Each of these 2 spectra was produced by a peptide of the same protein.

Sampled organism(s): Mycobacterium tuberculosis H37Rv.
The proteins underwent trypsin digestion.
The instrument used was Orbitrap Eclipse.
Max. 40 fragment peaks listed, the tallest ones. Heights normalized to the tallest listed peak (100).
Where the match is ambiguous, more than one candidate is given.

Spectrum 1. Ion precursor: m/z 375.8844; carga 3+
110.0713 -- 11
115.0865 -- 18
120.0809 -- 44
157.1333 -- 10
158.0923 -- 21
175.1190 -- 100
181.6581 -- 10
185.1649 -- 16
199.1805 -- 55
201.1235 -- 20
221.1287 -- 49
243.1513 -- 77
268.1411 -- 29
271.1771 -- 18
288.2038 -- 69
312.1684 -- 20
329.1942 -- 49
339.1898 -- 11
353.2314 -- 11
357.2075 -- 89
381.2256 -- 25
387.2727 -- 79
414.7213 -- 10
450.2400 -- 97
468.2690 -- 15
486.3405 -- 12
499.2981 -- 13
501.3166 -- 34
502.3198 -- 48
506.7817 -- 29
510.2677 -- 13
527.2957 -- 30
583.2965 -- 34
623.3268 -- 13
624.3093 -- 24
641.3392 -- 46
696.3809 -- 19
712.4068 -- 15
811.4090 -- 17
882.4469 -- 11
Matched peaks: 175.1190: y1 +R, 329.1942: y3 +PG, 243.1513: y4++ +R, 357.2075: y6++ +LD, 414.7213: y7++ +D, 450.2400: y8++ +A, 506.7817: y9++ +I, 158.0923: y1-NH3, 312.1684: y3-NH3, 468.2690: y4-NH3, 583.2965: y5-NH3, 696.3809: y6-NH3, 811.4090: y7-NH3, 882.4469: y8-NH3, 199.1805: a2
Ranking:
  LIADLDRPGR, probability 0.99
Another precursor seems to contribute: QRLENVVIR, charge 3, m/z 376.23; its peaks: 288.2038: y2, 387.2727: y3, 486.3405: y4, 527.2957: b4, 641.3392: b5

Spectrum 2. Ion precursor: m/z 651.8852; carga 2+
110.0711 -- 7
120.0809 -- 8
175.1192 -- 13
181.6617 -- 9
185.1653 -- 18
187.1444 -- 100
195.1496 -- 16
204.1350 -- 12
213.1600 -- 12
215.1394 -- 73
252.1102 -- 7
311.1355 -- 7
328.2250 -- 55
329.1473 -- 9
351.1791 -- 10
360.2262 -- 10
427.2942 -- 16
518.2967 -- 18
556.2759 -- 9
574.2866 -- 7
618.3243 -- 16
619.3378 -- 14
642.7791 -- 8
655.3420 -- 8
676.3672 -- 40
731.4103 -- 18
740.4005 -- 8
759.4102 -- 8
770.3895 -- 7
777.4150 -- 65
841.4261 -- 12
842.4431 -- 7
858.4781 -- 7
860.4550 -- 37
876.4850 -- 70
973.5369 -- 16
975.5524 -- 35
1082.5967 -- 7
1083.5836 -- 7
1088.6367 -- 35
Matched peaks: 204.1350: y2 +GK, 360.2262: y4 +GV, 518.2967: y6 +GT, 676.3672: y8 +GT, 777.4150: y9 +T, 876.4850: y10 +V, 975.5524: y11 +V, 1088.6367: y12 +L, 215.1394: b2 +TI, 328.2250: b3 +L, 427.2942: b4 +V, 759.4102: y9-H2O, 858.4781: y10-H2O, 187.1444: a2, 185.1653: int. LV-CO, 213.1600: int. LV
Ranking:
  TILVVTGTGTGVGK, probability 0.99

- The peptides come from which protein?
  Dethiobiotin synthetase BioD (bioD, P9WPQ5).

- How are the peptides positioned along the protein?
  TILVVTGTGTGVGK (2-15), LIADLDRPGR (94-103).

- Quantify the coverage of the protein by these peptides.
  Coverage: 24 of 226 residues, 11%.